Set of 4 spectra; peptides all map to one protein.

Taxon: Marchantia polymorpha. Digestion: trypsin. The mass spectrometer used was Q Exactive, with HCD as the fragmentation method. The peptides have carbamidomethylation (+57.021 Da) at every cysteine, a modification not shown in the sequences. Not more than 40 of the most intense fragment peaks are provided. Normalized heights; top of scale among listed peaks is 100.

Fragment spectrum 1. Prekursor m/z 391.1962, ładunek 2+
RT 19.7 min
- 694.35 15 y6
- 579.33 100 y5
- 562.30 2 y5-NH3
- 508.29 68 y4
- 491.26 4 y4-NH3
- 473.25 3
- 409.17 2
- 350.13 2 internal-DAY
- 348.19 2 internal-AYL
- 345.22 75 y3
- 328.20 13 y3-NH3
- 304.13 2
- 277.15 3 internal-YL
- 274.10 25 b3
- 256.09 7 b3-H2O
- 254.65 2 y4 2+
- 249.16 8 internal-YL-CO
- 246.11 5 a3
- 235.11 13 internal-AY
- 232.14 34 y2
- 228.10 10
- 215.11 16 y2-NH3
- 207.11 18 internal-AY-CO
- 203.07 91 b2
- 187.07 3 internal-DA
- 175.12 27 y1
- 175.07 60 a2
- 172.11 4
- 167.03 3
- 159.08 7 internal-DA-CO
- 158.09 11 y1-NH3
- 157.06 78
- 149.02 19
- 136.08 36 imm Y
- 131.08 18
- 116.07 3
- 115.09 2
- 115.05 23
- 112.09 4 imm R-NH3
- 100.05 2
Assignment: SDAYLGR (99%)

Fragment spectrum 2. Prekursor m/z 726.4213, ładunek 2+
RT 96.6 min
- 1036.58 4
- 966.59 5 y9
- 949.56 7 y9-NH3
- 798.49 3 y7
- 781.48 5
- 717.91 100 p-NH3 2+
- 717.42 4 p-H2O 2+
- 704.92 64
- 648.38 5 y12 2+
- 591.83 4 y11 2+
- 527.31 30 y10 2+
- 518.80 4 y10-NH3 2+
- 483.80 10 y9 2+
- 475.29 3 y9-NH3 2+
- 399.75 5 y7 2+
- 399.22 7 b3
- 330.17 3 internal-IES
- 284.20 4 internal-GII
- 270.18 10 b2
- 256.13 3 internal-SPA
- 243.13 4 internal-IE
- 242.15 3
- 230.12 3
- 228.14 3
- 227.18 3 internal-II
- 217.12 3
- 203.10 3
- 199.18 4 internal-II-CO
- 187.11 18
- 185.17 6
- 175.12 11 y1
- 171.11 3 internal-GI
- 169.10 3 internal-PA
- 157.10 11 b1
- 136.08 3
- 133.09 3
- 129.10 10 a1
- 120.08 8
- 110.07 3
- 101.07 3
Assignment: (+43.01)-LIESPAPGIISRR (90%)

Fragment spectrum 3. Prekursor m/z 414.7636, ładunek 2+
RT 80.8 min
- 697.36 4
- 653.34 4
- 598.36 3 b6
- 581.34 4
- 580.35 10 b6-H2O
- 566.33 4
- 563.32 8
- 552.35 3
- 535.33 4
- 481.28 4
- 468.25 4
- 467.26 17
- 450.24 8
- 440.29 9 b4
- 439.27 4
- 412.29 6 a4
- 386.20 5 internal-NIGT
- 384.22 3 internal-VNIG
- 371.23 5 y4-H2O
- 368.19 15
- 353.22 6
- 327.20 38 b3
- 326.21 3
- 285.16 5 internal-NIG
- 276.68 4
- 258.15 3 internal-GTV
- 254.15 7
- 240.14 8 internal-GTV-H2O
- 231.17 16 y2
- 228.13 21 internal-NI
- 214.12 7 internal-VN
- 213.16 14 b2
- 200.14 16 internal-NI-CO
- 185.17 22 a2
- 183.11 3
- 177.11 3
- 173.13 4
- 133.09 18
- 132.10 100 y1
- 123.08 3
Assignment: IVNIGTVL (98%)

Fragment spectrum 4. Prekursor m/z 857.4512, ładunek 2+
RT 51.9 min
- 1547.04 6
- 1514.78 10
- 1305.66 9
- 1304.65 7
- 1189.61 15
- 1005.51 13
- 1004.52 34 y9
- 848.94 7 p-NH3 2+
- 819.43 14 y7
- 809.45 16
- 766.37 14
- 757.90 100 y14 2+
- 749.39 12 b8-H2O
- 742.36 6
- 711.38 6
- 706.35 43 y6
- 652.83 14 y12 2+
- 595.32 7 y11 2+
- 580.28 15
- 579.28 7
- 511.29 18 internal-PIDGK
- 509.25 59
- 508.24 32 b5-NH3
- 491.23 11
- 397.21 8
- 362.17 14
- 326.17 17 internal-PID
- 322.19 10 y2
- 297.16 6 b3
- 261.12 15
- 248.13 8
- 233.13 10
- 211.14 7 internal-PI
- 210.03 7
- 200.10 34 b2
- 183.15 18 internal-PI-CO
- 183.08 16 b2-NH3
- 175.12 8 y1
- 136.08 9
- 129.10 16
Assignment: AQPIDGKGQIPASEFR (99%)

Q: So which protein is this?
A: ATP synthase subunit alpha, chloroplastic (atpA, P06283).

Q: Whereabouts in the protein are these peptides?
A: IVNIGTVL (26-33), SDAYLGR (101-107), AQPIDGKGQIPASEFR (113-128), LIESPAPGIISRR (129-141).

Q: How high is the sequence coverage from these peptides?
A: 44 of 507 residues covered (9%).